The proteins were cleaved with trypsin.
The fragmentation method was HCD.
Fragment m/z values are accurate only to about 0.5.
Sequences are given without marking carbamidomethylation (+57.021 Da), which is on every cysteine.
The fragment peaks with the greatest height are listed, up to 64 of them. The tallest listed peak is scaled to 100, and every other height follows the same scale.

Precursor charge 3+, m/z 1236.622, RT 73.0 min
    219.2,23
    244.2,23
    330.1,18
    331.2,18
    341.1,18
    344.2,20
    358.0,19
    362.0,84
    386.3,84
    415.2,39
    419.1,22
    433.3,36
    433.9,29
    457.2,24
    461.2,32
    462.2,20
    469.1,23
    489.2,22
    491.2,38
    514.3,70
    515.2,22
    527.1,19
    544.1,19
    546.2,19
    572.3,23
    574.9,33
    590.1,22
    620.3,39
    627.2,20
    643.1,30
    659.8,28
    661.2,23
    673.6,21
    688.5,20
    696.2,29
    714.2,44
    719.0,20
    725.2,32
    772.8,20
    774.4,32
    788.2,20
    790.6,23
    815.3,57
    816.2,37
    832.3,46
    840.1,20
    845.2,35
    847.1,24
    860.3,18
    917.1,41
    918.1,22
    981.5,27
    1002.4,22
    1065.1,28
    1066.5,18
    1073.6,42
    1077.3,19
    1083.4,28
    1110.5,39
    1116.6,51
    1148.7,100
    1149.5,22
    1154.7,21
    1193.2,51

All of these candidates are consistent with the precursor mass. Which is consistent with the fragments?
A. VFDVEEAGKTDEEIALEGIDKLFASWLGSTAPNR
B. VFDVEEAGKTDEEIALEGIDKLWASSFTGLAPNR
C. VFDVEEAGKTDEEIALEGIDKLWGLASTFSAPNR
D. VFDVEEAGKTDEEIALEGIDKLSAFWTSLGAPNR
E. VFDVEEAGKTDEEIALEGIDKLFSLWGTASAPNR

Answer: D
For the b and y ions, the match counts are 16 for A, 16 for B, 16 for C, 22 for D and 16 for E.

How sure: 99%
Peak assignments: 1148.7: y10; 386.3: y3; 514.3: y5; 815.3: y8; 1116.6: y31³⁺; 714.2: y7; 1073.6: y20²⁺; 917.1: y17²⁺; 816.2: y8+i; 574.9: y10²⁺; 774.4: y14²⁺; 725.2: b13²⁺; 461.2: b4; 1083.4: y30³⁺; 981.5: y18²⁺; 457.2: y4; 572.3: b5-H2O; 219.2: a2; 1149.5: y10+i; 590.1: b5; 515.2: y5+i; 1154.7: y32³⁺; 840.1: y23³⁺; 344.2: b3-H2O; 627.2: y6